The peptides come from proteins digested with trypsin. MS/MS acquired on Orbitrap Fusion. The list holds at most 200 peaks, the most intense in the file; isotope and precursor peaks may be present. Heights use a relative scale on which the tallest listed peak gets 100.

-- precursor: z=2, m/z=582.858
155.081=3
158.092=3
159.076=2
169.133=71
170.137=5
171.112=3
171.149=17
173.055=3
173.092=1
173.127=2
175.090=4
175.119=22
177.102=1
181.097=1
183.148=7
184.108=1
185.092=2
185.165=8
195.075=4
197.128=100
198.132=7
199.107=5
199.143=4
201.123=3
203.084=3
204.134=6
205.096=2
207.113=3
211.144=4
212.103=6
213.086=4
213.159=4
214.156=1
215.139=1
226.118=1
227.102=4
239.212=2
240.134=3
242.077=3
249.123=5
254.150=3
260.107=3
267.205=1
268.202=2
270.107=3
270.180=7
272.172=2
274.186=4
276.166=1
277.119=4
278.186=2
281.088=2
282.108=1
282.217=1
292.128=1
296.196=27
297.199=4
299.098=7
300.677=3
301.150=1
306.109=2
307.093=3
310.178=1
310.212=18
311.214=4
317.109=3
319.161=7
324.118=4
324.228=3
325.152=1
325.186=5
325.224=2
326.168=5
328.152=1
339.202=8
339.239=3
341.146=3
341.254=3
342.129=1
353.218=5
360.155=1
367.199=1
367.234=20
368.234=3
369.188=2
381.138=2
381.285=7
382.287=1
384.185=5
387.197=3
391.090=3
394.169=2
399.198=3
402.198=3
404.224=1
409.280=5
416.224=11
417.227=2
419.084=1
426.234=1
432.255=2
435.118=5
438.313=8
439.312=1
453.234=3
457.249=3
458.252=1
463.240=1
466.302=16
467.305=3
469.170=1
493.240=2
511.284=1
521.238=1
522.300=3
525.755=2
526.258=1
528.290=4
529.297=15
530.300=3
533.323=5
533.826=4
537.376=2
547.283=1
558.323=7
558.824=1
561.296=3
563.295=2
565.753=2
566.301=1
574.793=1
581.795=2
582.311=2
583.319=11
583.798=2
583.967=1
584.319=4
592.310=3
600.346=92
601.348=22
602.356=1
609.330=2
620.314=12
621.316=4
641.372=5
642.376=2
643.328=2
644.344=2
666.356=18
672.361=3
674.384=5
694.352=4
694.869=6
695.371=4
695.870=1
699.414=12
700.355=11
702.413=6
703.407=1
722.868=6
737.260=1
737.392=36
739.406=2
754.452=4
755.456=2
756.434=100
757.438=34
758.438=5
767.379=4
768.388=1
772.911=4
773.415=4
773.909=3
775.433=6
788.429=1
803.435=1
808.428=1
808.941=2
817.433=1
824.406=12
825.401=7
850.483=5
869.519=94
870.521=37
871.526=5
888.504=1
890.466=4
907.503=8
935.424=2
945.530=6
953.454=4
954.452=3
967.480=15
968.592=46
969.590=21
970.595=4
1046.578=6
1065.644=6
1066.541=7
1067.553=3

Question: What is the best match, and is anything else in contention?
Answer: VPVIGVPVQTR
How sure: 99%

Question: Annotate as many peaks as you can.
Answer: 175.119: y1, 276.166: y2, 404.224: y3, 600.346: y5, 300.677: y5²⁺, 699.414: y6, 756.434: y7, 869.519: y8, 968.592: y9, 1065.644: y10, 533.323: y10²⁺, 197.128: b2, 296.196: b3, 409.280: b4, 466.302: b5, 158.092: y1-NH3, 387.197: y3-NH3, 739.406: y7-NH3, 278.186: b3-H2O, 169.133: a2, 268.202: a3, 381.285: a4, 171.112: internal IG, 185.165: internal VI-CO, 213.159: internal VI, 254.150: internal GVP, 270.180: internal VIG, 310.212: internal PVI, 325.186: internal PVQ, 353.218: internal GVPV, 367.234: internal PVIG, 426.234: internal PVQT, 170.137: a2+i, 198.132: b2+i, 297.199: b3+i, 311.214: internal PVI+i, 368.234: internal PVIG+i, 382.287: a4+i, 467.305: b5+i, 533.826: y10²⁺+i, 601.348: y5+i, 602.356: y5+2i, 757.438: y7+i, 758.438: y7+2i, 870.521: y8+i, 871.526: y8+2i, 969.590: y9+i, 970.595: y9+2i

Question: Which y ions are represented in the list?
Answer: y1, y2, y3, y5, y6, y7, y8, y9 and y10.

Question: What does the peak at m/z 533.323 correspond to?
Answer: m/z 533.323 represents y10²⁺, namely the last 10 residues (PVIGVPVQTR), charge 2+.